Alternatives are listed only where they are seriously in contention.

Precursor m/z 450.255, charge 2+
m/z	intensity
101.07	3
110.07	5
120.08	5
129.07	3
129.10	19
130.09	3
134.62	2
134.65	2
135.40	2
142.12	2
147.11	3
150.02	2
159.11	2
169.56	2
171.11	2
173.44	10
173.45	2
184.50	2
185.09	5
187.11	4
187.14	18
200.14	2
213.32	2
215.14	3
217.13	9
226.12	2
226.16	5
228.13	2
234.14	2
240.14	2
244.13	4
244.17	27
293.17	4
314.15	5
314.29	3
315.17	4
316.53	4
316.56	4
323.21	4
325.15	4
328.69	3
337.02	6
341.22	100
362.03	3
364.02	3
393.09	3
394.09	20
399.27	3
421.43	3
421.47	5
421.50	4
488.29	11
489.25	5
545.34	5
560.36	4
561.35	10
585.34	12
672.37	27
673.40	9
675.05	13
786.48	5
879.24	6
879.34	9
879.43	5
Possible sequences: {"AGVSPFPPK": "almost certain"}
Elemental formula: C43H66N10O11
Intensity explained: 54%
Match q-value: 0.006
Protein: Protein PRRC2A (PRRC2A, P48634)
Position in protein: 1551-1559
Organism: Homo sapiens
Precursor neutral mass: 898.495 Da
Residues whose order the peaks leave open: A1-G2
Annotation: {"341.22": "y3", "244.17": "y2", "672.37": "y6", "129.10": "y1-H2O", "585.34": "y5", "488.29": "y4", "120.08": "immonium F", "185.09": "internal SP", "226.16": "y2-H2O", "293.17": "y5 2+", "187.11": "internal VS", "244.13": "internal GVS", "315.17": "b4", "323.21": "y3-H2O", "101.07": "a2", "147.11": "y1", "129.07": "b2", "130.09": "y1-NH3", "228.13": "b3", "200.14": "a3", "226.12": "internal GVS-H2O", "159.11": "internal VS-CO"}

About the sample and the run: The biological material was derived from Homo sapiens. Enzyme: none (no digestion step). Instrument = Orbitrap Fusion.